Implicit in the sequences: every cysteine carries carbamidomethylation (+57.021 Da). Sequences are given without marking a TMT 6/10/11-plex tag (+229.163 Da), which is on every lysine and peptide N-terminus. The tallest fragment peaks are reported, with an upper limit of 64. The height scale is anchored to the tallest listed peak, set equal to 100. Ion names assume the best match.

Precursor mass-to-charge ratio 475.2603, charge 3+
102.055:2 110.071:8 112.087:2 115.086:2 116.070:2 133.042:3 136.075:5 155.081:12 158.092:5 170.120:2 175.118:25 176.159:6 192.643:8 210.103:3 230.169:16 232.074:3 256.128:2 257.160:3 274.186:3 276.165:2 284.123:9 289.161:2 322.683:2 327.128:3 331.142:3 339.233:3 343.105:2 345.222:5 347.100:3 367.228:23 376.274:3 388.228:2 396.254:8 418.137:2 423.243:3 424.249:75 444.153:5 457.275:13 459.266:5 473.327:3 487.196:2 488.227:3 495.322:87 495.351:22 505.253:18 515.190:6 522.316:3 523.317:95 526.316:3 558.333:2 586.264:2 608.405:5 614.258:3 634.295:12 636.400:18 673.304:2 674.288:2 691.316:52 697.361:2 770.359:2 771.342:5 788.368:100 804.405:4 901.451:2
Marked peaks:
  175.12 y1 +R
  274.19 y2 +V
  345.22 y3 +A
  505.25 y4 +C
  634.30 y5 +E
  691.32 y6 +G
  788.37 y7 +P
  901.45 y8 +L
  367.23 b1 +H
  424.25 b2 +G
  523.32 b3 +V
  636.40 b4 +L
  158.09 y1-NH3
  257.16 y2-NH3
  488.23 y4-NH3
  673.30 y6-H2O
  674.29 y6-NH3
  770.36 y7-H2O
  771.34 y7-NH3
  339.23 a1
  396.25 a2
  495.32 a3
  608.41 a4
  155.08 int PG
  232.07 int CA
  284.12 int PGE
  331.14 int CAV
  347.10 int GEC
  418.14 int GECA
  444.15 int PGEC
  515.19 int PGECA
  614.26 int PGECAV
  102.06 imm E
  110.07 imm H
  112.09 imm R-NH3
  133.04 imm C(cam)
  230.17 tag ion
ID: HGVLPGECAVR
Estimated confidence: secure, 99%
Other possibilities: none
Formula: C58[13C]4H103N18[15N]O17S; Calculated monoisotopic mass: 1422.7605 Da; Error: -1.0 ppm; Explained intensity: 85%; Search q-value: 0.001; Neutral mass: 1422.759 Da; Order not shown by the fragments: none

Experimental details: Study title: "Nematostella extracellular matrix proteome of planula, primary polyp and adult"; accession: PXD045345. The analysed material came from Nematostella vectensis. Sample conditions: material: decellularized mesoglea (extracellular matrix). Enzyme: trypsin. Data acquired on Q Exactive.